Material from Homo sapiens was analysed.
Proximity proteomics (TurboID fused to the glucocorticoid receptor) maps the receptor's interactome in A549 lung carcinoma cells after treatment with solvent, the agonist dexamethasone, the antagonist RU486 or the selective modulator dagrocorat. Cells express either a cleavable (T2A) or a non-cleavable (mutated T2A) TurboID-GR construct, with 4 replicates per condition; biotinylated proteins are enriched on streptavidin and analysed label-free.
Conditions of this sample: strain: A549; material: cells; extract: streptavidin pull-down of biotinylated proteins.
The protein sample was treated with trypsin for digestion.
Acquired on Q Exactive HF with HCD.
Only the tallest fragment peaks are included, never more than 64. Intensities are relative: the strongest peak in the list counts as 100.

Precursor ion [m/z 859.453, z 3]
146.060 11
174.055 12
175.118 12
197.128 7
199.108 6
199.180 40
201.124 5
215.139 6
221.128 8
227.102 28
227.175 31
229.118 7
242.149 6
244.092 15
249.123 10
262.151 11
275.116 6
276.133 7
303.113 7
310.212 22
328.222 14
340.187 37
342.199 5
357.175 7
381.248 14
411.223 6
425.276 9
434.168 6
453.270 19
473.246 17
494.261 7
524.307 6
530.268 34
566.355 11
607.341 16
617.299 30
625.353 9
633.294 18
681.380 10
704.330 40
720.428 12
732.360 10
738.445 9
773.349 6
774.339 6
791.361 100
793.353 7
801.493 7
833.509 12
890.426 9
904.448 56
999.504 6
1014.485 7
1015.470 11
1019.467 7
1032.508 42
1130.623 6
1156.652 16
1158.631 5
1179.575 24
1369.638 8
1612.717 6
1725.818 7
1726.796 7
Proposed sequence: LLTAPELILDQW(kyn)FQLSSSGPNSR
Posterior probability: 90%
Close rivals: n/a
Elemental formula: C115H182N30O37 | Explained intensity: 82% | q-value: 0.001 | Protein match: Extended synaptotagmin-1 (ESYT1, Q9BSJ8) | Location: 564-586 | Organism: Homo sapiens | Observed mass: 2575.337 Da
Annotated peaks: 175.118: y1 +R | 262.151: y2 +S | 473.246: y4 +PN | 530.268: y5 +G | 617.299: y6 +S | 704.330: y7 +S | 791.361: y8 +S | 904.448: y9 +L | 1032.508: y10 +Q | 1179.575: y11 +F | 1369.638: y12 +W(kyn) | 1612.717: y14 +DQ | 1725.818: y15 +L | 227.175: b2 +LL | 328.222: b3 +T | 625.353: b6 +APE | 738.445: b7 +L | 773.349: y8-H2O | 774.339: y8-NH3 | 1014.485: y10-H2O | 1015.470: y10-NH3 | 310.212: b3-H2O | 381.248: b4-H2O | 607.341: b6-H2O | 720.428: b7-H2O | 833.509: b8-H2O | 199.180: a2 | 197.128: internal LT-H2O | 199.108: internal PE-CO | 201.124: internal LS | 215.139: internal LT | 227.102: internal PE | 229.118: internal LD | 242.149: internal QL | 244.092: internal DQ | 276.133: internal FQ | 340.187: internal PEL | 342.199: internal ILD | 357.175: internal LDQ | 411.223: internal APEL | 434.168: internal DQW(kyn) | 453.270: internal PELI | 566.355: internal PELIL | 681.380: internal PELILD